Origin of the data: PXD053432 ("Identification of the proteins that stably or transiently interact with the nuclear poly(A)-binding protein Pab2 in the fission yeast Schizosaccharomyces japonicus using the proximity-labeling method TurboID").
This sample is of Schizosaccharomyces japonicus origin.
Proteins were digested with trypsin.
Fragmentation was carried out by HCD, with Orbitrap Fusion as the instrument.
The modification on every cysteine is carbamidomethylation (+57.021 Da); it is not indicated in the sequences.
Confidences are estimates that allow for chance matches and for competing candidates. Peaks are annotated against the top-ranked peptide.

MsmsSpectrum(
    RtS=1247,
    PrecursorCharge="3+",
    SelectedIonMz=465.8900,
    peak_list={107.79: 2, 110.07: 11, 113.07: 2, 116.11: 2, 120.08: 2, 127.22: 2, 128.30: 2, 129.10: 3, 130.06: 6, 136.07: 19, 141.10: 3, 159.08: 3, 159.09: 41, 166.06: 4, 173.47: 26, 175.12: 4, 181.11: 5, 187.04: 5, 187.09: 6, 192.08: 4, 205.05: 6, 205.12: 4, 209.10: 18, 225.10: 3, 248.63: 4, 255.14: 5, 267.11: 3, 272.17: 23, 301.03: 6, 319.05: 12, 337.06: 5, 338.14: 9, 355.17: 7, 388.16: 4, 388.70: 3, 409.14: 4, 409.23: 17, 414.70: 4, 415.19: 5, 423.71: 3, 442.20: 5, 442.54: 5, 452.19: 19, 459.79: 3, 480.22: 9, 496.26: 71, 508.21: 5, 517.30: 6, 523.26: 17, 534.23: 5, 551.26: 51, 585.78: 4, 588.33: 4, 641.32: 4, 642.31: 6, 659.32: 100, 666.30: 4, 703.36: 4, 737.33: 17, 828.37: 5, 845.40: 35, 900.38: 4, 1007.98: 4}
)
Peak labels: 110.07: Imm-H, 136.07: Imm-Y, 159.09: Imm-W, 175.12: y1, 181.11: a2, 205.12: y3(2+), 209.10: b2, 225.10: int(SH), 248.63: y4(2+), 255.14: y2-NH3, 267.11: int(HE), 272.17: y2, 338.14: b3, 388.16: int(YSH), 409.23: y3, 452.19: b4, 480.22: int(HENV), 496.26: y4, 523.26: a5, 534.23: b5-NH3, 551.26: b5, 641.32: y5-H2O, 659.32: y5, 737.33: b6, 828.37: y6-NH3, 845.40: y6
Best match: AHENVWYSHPR
Estimated confidence: 99%
Other candidates: n/a
Modifications: none | Intensity explained: 74% | Bonds covered: 9 of 10 | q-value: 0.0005 | Protein: 40S ribosomal protein S29 (rps29, B6K3R3) | Protein's organism: Schizosaccharomyces japonicus | Order not shown by the fragments: A1-H2